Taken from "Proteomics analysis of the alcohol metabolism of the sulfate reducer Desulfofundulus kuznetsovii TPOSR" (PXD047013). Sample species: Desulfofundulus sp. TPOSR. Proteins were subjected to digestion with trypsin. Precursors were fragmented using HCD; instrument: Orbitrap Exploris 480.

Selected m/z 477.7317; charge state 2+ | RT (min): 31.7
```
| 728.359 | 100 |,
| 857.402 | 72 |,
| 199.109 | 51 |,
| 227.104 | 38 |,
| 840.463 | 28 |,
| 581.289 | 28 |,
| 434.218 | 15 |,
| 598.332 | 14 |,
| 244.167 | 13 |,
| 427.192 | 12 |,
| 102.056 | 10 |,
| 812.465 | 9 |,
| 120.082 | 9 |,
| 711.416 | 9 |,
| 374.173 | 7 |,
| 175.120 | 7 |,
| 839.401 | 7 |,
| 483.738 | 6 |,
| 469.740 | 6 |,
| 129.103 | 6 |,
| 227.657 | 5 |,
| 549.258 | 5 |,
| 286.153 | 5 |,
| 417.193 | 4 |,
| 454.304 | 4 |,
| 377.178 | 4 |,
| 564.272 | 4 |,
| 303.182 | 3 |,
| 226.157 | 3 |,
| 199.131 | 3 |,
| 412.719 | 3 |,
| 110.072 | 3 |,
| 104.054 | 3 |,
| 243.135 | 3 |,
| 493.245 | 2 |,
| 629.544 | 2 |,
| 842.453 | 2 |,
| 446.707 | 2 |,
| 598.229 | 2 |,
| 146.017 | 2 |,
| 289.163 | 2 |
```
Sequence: PEFFMQR
Posterior probability: 99%
Mods: none; Explained intensity: 68%; Bond coverage: 6 of 6; Cleavage: one end was not made by the enzyme; Residues the ladder does not order: none
Fragment assignments:
ion	m/z
y1	175.120
y2	303.182
y3	434.218
y4	581.289
y5	728.359
y6	857.402
b2	227.104
b3	374.173
y2-NH3	286.153
y3-NH3	417.193
a2	199.109
immonium E	102.056
immonium M	104.054
immonium F	120.082